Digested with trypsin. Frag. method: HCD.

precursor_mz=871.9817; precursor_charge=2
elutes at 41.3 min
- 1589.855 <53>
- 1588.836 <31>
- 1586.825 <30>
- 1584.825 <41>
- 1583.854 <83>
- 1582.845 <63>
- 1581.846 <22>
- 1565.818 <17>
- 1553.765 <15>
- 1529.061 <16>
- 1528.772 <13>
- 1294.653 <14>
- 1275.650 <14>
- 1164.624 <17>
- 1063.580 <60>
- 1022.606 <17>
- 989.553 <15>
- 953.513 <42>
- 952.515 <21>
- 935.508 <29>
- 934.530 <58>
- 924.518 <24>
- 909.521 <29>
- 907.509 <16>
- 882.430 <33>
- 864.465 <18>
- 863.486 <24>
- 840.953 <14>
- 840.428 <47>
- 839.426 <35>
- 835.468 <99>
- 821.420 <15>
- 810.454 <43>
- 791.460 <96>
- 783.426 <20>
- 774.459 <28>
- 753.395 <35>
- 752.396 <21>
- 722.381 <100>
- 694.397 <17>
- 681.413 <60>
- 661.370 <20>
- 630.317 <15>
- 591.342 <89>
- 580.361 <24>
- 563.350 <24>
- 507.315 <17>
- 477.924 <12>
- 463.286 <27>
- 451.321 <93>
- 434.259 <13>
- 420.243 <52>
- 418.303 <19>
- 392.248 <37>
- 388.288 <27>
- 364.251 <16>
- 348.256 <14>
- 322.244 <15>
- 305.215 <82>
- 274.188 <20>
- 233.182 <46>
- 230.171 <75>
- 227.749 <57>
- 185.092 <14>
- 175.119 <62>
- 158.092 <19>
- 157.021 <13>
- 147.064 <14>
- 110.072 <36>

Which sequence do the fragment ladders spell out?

The precursor appears at m/z 871.9817 with charge 2+; its neutral mass is 1741.949 Da.

Reading the y ions from the C-terminus, with water plus a proton (19.018) as the start:
y1 451.321: +432.303 = K(+304.21)
y2 580.361: +129.040 = E
y3 694.397: +114.036 = N
y4 791.460: +97.063 = P
Interval from the last y ion to the full peptide (MH+): 951.50 = a gap of unknown composition

Beginning at a proton (1.007), read the b ions from the N-terminus:
b1 420.243: +419.236 = D with the terminal +304.21
b(n) 752.396: +332.153 = a gap of unknown composition
b(n) 839.426: +87.030 = S
b(n) 952.515: +113.089 = L/I

That gives [TMTpro]-D[332.153]SLPNEK[TMTpro]; these steps do not settle the rest. Mass does not tell L from I, so L stands for either.

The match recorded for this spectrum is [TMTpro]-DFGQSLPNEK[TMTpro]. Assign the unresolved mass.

332.153 = FGQ (calculated 332.148)
Total: 1741.950 Da calculated, 1741.949 Da from the precursor.

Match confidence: almost certain
What each peak is: 791.460 = y4; 451.321 = y1; 305.215 = whole tag; 420.243 = b1; 392.248 = a1; 839.426 = b5; 863.486 = precursor-NH3 2+; 924.518 = a6; 580.361 = y2; 752.396 = b4; 952.515 = b6; 694.397 = y3; 821.420 = b5-H2O